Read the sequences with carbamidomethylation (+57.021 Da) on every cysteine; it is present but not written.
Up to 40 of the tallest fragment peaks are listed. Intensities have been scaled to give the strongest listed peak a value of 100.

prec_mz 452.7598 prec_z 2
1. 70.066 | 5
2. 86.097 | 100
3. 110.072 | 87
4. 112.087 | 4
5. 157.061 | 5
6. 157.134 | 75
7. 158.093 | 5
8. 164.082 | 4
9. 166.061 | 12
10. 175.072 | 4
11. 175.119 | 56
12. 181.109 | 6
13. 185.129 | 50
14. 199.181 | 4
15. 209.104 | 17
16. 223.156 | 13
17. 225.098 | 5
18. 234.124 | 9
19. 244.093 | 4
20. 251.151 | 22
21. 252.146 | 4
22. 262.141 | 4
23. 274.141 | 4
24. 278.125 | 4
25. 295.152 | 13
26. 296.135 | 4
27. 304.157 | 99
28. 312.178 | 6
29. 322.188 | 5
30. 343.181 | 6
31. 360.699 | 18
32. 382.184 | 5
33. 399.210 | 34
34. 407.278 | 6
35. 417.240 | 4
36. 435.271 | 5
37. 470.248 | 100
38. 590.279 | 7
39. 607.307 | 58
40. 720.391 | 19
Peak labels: 175.119 (y1); 312.178 (y2); 399.210 (y3); 470.248 (y4); 607.307 (y5); 304.157 (y5 2+); 720.391 (y6); 360.699 (y6 2+); 417.240 (y7 2+); 185.129 (b2); 435.271 (b4); 158.093 (y1-NH3); 295.152 (y2-NH3); 382.184 (y3-NH3); 590.279 (y5-NH3); 157.134 (a2); 407.278 (a4); 181.109 (HA-CO internal); 209.104 (HA internal); 223.156 (LH-CO internal); 225.098 (SH internal); 251.151 (LH internal); 278.125 (HAS-H2O internal); 296.135 (HAS internal); 322.188 (LHA internal); 86.097 (L/I immonium); 110.072 (H immonium); 112.087 (R-NH3 immonium)
Putative peptide: ALLHASHR
Confidence: firm
Mods: none | Chemical formula: C39H65N15O10 | Calculated monoisotopic mass: 903.5039 Da | Error: +1.3 ppm | Matched intensity: 93% | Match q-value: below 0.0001

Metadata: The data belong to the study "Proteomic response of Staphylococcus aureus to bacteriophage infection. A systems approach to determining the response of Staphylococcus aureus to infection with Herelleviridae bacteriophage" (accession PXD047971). Sample from Staphylococcus aureus. Conditions of this sample: strain: SA191REV (sequence type 239); material: cells; medium: LB. The proteins had been digested by trypsin. Note that the instrument was Q Exactive HF.